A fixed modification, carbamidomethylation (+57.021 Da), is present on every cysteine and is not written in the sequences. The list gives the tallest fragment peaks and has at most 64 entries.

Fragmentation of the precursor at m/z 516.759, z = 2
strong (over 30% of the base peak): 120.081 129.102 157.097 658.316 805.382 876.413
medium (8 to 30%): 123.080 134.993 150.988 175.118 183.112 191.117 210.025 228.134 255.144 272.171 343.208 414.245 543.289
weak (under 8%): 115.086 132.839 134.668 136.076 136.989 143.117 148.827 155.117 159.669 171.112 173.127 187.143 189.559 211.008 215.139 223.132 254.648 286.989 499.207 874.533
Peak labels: 120.081 F immonium | 129.102 a2 | 143.117 VA-CO internal | 157.097 b2 | 171.112 VA internal | 175.118 y1 | 228.134 b3 | 255.144 y2-NH3 | 272.171 y2 | 343.208 y3 | 414.245 y4 | 543.289 y5 | 658.316 y6 | 805.382 y7 | 876.413 y8
First choice: GVAFDEAAPR
Confidence: 99%
PTMs: none
Explained intensity: 73%
Backbone bonds with an ion: 8 of 9
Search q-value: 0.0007
Protein match: Transcriptional regulator AbrB (Synpcc7942_1969, Q31LS0)
Observed mass: 1031.503 Da
Order taken from the database: G1-V2

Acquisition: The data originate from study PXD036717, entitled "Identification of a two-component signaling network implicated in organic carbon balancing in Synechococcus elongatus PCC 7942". The biological material was derived from Synechococcus elongatus PCC 7942 = FACHB-805. Experimental condition: strain: PCC 7942; material: cells; genotype: sucrose export strain (CscB-SPS); extract: streptavidin-enriched biotinylated proteins; comparison: ManS-APEX2 bait versus parent strain without fusion. Proteins were cut into peptides with trypsin. Measurements were performed with Q Exactive as the instrument. Charge deconvolution was applied to those fragments whose charge was readable.